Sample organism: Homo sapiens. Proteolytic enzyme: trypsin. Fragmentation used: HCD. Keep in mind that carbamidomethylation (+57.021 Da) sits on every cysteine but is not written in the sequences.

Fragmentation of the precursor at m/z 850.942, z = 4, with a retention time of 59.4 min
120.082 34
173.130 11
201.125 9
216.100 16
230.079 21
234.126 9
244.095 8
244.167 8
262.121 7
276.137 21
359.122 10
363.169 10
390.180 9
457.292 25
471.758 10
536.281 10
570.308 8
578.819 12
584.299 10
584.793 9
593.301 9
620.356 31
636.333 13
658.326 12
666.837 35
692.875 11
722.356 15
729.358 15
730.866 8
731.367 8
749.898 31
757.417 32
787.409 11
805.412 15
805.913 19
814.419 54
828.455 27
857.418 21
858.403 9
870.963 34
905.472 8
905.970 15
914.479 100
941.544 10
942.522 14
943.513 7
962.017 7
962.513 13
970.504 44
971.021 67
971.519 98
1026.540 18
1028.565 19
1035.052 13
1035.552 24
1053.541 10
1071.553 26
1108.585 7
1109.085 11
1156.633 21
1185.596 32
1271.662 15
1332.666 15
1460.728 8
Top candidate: DNETLRQITNFQLSIENLDQSLAHYGRPK, confident
Modifications: none
Elemental formula: C147H234N44O49
Calculated monoisotopic mass: 3399.7171 Da
Backbone bonds with an ion: 24 of 28
Protein match: Proto-oncogene vav (VAV1, P15498)
Residues: 376-404
Species: Homo sapiens
Labelled peaks: 914.479: y16++, 971.519: y17++ isotope, 971.021: y17++, 814.419: y14++, 970.504: b8+, 666.837: b11++, 120.082: Imm-F, 870.963: y15++, 1185.596: b10+, 757.417: y6+, 620.356: y5+, 749.898: y13++, 828.455: y7+, 1071.553: b9+, 457.292: y4+, 1035.552: y18++ isotope, 857.418: b7+, 1156.633: y10+, 276.137: int FQ, 230.079: b2+, 805.913: y14-NH3++, 1028.565: y9+, 1026.540: y18-NH3++, 216.100: int TN, 905.970: y16-NH3++, 1332.666: b11+, 722.356: b12-NH3++, 729.358: b6+, 805.412: y14-H2O++, 1271.662: y11+, 962.513: y17-NH3++, 1035.052: y18++, 636.333: y11++, 578.819: y10++, 658.326: b11-NH3++, 1109.085: y19++ isotope, 787.409: b13++, 692.875: y12++, 173.130: int LS-CO, 941.544: y8+, 584.299: b10-H2O++, 359.122: b3+, 363.169: int TNF, 536.281: b9++, 1053.541: b9-H2O+, 593.301: b10++, 234.126: int NF-CO, 584.793: b10-NH3++, 201.125: int LS, 390.180: int NFQ, 905.472: y16-H2O++, 244.095: int NE, 731.367: b12++ isotope, 730.866: b12++, 570.308: y10-NH3++, 244.167: y2+, 1460.728: b12+, 943.513: y24+++, 1108.585: y19++, 962.017: y17-H2O++, 262.121: int NF